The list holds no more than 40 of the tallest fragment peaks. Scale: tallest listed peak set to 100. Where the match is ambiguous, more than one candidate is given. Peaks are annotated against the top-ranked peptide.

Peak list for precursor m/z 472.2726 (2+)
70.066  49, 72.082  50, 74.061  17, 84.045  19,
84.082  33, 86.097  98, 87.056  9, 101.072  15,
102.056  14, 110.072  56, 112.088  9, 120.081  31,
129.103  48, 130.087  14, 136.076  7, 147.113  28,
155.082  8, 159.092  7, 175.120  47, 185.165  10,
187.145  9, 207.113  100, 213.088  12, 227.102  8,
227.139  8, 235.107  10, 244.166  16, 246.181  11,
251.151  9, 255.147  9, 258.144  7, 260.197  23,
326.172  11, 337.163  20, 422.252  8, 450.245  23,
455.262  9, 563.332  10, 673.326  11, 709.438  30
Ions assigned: y(1) at 147.113, y(2) at 260.197, y(7) at 709.438, b(2) at 235.107, y(1)-H2O at 129.103, y(1)-NH3 at 130.087, a(2) at 207.113, int(HI) at 251.151, int(GAAH) at 337.163, K-NH3 immonium at 84.082, L/I immonium at 86.097, H immonium at 110.072, F immonium at 120.081
Putative peptide: SFGAAHILK
Posterior probability: 90%
Also possible: none found
Mods: none; Calculated monoisotopic mass: 942.5287 Da; Mass error: +2.1 ppm; Intensity explained: 55%; Bond coverage: 3 of 8; From protein: Glutamine transport ATP-binding protein GlnQ (glnQ5, A0ABY3YZP6); Organism: Streptomyces rimosus; Observed mass: 942.531 Da

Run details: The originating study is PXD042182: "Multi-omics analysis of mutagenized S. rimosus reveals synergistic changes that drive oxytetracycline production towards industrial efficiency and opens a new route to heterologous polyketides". Taxonomy: Streptomyces rimosus subsp. rimosus. Experimental condition: material: cells. Cleavage enzyme: trypsin. Source instrument: Q Exactive HF. Peaks come from MaxQuant's processed lists, in which most multiply charged fragments are given as 1+.